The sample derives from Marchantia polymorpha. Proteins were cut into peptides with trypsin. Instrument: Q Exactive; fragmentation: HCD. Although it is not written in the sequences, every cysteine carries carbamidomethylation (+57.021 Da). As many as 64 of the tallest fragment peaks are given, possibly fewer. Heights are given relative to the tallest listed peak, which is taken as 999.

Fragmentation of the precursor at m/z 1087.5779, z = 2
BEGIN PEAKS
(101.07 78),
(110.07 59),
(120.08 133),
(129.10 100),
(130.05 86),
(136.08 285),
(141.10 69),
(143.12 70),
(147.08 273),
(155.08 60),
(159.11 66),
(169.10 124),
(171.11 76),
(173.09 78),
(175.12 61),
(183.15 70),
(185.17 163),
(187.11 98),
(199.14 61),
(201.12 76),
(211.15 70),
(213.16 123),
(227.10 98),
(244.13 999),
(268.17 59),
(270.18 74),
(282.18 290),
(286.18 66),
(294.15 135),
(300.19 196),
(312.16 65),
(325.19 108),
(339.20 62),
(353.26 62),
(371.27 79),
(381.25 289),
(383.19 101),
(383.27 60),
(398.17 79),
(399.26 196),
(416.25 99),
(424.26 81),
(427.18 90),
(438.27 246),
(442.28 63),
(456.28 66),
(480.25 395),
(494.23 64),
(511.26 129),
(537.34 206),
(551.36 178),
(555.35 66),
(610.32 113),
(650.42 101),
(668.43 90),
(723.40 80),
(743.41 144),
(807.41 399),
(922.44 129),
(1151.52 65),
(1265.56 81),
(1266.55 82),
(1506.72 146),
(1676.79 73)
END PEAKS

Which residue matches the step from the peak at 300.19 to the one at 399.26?
The match is valine (V): gap 99.07, residue mass 99.07.

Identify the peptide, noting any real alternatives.
VLSVVGILQDEVDPMVSVM[+15.9949]K, high, 98%

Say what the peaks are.
294.15 y2; 480.25 y4; 807.41 y7; 922.44 y8; 1265.56 y11; 1506.72 y13; 213.16 b2; 300.19 b3; 399.26 b4; 555.35 b6; 668.43 b7; 129.10 y1-H2O; 416.25 y4-CH4SO; 743.41 y7-CH4SO; 282.18 b3-H2O; 381.25 b4-H2O; 537.34 b6-H2O; 650.42 b7-H2O; 185.17 a2; 371.27 a4; 268.17 internal SVV-H2O; 270.18 internal VGI; 286.18 internal SVV; 312.16 internal VDP; 383.27 internal VGIL; 101.07 immonium Q; 1266.55 y11 isotope

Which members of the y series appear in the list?
y2, y4, y7, y8, y11 and y13.

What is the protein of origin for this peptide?
AAA+ ATPase domain-containing protein (AXG93_1952s1040, A0A176WL91), residues 160 to 179.

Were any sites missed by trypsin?
No missed cleavages.

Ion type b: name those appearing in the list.
b2, b3, b4, b6 and b7.